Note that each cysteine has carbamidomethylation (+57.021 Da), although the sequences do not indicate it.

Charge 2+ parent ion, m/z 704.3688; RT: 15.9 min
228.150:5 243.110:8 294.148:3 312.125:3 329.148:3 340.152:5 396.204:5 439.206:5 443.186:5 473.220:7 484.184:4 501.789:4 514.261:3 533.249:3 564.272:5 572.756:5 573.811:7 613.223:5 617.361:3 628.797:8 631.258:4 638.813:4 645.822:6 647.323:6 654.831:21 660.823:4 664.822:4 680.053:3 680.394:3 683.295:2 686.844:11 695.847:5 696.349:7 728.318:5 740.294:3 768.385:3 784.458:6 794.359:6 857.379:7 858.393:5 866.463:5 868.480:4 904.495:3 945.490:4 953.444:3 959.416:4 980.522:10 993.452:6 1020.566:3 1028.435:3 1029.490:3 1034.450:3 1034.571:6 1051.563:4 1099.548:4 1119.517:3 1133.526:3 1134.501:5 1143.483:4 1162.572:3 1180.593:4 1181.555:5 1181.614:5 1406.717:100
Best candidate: VQEANWELYKK (0.99)
Calculated mass: 1406.7194 Da; Explained intensity: 21%; Precursor neutral mass: 1406.723 Da
Peak identities:
| m/z | ion |
|---|---|
| 340.152 | b3-NH3 |
| 645.822 | y10-H2O++ |
| 654.831 | y10++ |
| 680.394 | y5 |
| 695.847 | p-NH3++ |
| 696.349 | p-NH3++ 13C |
| 857.379 | b7 |
| 866.463 | y6 |
| 953.444 | b8-NH3 |
| 980.522 | y7 |
| 1051.563 | y8 |
| 1133.526 | b9 |
| 1162.572 | y9-H2O |
| 1180.593 | y9 |

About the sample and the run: Taxonomy: Nicotiana benthamiana. Conditions of this sample: material: leaf; treatment: TurboID-EYFP-p14 (bait); extract: streptavidin enrichment of biotinylated proteins; dose: 200 µM biotin; time: 40 h post-infiltration plus 6 h biotin; method: timsTOF Pro 2, DDA. Enzyme used for proteolysis: trypsin.